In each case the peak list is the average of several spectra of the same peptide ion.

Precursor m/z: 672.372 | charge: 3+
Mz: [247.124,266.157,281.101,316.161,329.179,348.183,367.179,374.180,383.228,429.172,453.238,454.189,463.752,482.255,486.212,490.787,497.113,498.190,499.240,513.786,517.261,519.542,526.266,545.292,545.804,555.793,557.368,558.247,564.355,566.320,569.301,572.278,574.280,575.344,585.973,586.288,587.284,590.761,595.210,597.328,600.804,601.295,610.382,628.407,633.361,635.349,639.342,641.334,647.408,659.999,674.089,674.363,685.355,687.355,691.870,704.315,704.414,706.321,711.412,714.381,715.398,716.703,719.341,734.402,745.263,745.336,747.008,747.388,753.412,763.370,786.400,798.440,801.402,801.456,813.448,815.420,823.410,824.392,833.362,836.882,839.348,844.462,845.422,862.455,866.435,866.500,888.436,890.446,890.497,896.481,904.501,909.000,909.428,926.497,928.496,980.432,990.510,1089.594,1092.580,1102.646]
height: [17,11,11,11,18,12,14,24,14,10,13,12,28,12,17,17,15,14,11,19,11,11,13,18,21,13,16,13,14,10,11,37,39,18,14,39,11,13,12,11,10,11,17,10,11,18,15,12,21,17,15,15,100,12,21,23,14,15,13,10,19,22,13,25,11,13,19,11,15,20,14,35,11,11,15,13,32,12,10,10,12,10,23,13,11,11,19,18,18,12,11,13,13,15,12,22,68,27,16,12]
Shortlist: {"LC[Carbamidomethyl]GAIAVIQVGAQTIIEMK": "90%"}
Molecular formula: C88H155N23O26S2
Intensity explained: 25%
Cleavages seen: 8 of 18
Stretches of unproven order: L1-A6, G11-A12, I15-K19
Fragment annotation: 633.361 y5 | 734.402 y6 | 862.455 y7 | 990.510 y9 | 1089.594 y10 | 545.292 y10^2 | 715.398 y13^2 | 586.288 b6 | 685.355 b7 | 798.440 b8 | 926.497 b9 | 844.462 y7-H2O | 845.422 y7-NH3 | 600.804 y11-NH3^2 | 587.284 b6+i | 601.295 y11-NH3^2+i

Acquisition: Organism: Zea mays. Dissociation method: CID.